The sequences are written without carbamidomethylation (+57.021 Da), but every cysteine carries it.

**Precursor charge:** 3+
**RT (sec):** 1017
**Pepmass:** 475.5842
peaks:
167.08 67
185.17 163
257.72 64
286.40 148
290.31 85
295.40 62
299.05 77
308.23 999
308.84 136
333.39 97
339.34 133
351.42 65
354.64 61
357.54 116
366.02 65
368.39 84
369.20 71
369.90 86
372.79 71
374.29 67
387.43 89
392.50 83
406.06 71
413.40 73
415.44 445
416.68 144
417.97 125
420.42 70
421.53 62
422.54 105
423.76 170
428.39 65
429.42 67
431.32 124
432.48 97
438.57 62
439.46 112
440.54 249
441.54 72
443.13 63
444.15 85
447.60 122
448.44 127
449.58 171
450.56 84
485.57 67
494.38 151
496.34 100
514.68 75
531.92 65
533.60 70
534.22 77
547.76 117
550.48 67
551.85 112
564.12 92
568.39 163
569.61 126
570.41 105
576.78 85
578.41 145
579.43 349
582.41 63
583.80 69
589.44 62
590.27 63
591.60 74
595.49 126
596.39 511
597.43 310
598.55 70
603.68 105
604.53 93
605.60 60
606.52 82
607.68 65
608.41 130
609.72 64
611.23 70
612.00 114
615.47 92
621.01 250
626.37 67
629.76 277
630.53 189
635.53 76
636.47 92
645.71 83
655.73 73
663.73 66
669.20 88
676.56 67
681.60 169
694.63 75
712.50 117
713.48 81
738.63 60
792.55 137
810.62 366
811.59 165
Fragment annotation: 185.17 -> y(1) +R(+10), 351.42 -> y(2) +R(+10), 615.47 -> y(4) +TY, 308.23 -> y(4)(2+), 415.44 -> y(6)(2+) +VD, 579.43 -> y(9)(2+) +AQE, 339.34 -> b(3) +R(+10)TA, 596.39 -> b(5) +QE, 810.62 -> b(7) +VD, 496.34 -> y(3)-H2O, 621.01 -> b(10)(2+) or y(10)-H2O(2+), 811.59 -> b(7) M+1
Ranking: {"R(+10)TAQEVDTYR(+10)R(+10)": 0.99}
Mods: a heavy SILAC label on R1, a heavy SILAC label on R10 and a heavy SILAC label on R11
Elemental formula: C39[13C]18H95N9[15N]12O20
Calculated monoisotopic mass: 1423.7310 Da
Matched intensity: 29%
Bond coverage: 6 of 10
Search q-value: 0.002
Precursor neutral mass: 1423.731 Da
Residues whose order the peaks leave open: R1-T2, Q4-E5, V6-D7, T8-Y9

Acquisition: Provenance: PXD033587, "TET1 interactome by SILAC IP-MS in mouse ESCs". Source species: Mus musculus. Recorded for this sample: material: embryonic stem cells; silac mix: empty vector IP (light) vs Tet1 FLAG IP (heavy). The digest was prepared with trypsin. The instrument in this experiment was LTQ Orbitrap Velos; ions were fragmented by CID. Low-resolution MS/MS; allow 0.5 m/z on fragment masses.